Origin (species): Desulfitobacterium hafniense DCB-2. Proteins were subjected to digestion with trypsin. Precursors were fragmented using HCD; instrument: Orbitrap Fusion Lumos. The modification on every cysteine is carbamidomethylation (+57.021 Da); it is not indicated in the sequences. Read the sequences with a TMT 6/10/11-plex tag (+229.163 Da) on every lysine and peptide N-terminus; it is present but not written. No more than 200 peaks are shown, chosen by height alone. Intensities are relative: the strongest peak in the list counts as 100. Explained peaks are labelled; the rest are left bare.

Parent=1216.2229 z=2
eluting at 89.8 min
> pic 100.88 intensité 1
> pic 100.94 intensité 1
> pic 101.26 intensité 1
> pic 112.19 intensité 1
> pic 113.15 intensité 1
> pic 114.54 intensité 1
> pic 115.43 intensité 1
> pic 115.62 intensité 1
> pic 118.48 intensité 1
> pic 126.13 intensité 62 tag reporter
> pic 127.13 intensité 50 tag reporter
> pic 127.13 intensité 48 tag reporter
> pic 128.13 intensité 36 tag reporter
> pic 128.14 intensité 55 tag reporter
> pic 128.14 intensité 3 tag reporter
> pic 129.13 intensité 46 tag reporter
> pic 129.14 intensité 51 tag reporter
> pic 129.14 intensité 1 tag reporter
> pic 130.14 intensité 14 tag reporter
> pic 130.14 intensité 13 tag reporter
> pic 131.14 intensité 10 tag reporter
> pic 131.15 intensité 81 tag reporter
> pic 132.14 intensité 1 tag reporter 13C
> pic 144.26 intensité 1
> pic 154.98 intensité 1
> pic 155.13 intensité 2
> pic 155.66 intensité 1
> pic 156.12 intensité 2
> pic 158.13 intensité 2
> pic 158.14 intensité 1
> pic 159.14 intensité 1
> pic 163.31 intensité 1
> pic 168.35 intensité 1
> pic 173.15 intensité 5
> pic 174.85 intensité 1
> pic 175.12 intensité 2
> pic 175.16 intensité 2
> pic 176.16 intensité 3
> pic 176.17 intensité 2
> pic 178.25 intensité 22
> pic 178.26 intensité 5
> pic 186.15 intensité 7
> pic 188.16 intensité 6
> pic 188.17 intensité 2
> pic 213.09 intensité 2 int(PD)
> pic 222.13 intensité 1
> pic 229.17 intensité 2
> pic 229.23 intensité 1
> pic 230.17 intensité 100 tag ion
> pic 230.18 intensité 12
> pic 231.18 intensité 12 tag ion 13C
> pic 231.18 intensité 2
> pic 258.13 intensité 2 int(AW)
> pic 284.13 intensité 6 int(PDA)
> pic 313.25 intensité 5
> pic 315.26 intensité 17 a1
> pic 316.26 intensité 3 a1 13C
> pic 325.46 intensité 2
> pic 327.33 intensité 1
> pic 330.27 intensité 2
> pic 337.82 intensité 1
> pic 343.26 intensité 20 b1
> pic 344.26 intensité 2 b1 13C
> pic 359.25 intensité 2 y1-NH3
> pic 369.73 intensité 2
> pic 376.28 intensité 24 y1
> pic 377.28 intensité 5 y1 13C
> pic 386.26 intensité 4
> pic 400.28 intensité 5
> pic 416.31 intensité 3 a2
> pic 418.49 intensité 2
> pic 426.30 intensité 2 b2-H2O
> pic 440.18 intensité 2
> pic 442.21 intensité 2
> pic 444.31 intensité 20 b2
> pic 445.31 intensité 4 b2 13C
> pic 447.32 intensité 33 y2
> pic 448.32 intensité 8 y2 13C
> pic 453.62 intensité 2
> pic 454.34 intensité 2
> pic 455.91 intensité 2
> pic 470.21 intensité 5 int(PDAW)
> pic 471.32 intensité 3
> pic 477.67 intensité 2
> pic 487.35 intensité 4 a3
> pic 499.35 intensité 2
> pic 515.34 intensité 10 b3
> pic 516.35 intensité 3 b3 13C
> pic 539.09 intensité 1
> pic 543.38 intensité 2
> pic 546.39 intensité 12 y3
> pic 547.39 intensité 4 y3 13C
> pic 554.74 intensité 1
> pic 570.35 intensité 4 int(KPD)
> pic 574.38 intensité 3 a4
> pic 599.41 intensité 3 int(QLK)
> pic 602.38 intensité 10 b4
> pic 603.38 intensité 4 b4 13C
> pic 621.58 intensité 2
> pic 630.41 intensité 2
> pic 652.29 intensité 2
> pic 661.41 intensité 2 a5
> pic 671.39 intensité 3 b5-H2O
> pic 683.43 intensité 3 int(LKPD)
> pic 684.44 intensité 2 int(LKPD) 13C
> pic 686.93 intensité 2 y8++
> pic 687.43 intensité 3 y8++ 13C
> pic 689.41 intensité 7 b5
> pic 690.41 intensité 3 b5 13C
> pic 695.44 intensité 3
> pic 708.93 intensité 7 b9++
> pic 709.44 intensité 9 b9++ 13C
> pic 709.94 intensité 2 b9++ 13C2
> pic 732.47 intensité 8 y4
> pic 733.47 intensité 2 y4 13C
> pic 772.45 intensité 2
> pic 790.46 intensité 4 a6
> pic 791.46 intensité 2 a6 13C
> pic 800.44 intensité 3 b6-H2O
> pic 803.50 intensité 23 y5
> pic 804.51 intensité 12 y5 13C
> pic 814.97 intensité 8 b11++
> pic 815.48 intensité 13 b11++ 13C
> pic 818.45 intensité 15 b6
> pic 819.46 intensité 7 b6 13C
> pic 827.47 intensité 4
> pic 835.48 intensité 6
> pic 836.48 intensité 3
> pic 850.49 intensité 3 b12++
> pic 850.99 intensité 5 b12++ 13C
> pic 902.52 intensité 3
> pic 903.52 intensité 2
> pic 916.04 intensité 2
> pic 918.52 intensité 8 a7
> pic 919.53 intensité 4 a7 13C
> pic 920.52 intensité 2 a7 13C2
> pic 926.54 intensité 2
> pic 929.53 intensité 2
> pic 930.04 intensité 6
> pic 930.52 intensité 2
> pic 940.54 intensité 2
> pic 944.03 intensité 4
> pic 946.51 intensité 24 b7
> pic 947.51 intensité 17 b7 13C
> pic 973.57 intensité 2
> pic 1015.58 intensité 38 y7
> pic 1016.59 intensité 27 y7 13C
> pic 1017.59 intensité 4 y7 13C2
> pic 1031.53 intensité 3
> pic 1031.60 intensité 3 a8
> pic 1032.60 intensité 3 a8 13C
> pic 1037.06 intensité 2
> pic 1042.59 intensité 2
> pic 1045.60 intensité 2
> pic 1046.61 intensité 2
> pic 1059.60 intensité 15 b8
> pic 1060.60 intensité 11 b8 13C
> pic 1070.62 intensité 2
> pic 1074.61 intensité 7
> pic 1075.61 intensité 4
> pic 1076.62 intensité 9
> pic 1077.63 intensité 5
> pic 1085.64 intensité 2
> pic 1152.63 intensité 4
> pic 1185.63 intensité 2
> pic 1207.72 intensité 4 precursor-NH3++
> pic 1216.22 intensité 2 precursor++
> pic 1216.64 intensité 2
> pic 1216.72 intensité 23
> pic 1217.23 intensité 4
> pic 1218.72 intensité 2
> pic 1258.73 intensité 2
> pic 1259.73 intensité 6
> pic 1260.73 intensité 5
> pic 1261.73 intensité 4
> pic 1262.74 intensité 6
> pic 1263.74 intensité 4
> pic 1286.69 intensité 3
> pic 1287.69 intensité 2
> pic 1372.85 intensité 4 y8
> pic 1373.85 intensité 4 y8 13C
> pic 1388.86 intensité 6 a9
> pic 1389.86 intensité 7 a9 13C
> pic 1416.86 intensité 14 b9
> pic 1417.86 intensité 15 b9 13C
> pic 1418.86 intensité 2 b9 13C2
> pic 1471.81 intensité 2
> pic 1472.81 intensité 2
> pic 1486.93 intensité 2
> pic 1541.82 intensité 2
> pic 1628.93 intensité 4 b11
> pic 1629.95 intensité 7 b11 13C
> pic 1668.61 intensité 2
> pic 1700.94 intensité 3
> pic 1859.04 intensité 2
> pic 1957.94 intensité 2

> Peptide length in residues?
16 residues long.

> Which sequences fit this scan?
ITASSEQLKPDAWVAK - 99%

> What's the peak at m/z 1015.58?
m/z 1015.58 is y7: the last 7 residues (PDAWVAK), charge 1+.

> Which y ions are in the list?
y1, y2, y3, y4, y5, y7 and y8.